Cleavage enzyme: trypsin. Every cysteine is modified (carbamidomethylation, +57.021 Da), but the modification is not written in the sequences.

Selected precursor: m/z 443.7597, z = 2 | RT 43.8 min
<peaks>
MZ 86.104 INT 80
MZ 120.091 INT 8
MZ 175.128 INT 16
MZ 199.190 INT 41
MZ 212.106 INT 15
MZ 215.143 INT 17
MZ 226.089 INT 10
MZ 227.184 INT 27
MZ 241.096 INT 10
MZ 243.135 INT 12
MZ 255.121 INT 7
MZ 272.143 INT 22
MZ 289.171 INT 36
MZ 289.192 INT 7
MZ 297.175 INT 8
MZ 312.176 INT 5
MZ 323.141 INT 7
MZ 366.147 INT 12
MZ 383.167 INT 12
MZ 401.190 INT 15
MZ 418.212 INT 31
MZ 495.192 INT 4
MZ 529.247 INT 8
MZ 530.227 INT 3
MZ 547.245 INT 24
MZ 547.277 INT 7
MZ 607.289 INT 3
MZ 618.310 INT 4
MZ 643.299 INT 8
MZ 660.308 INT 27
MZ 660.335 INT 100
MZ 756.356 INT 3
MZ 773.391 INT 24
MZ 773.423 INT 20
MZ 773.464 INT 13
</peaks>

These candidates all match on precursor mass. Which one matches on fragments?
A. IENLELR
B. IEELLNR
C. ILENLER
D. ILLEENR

D
The counts of b and y ions that match are 2 for A, 2 for B, 2 for C and 4 for D.

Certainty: 0.98
Fragment matches: 418.21 -> y3, 547.25 -> y4, 660.34 -> y5, 773.42 -> y6, 529.25 -> y4-H2O, 530.23 -> y4-NH3, 643.30 -> y5-NH3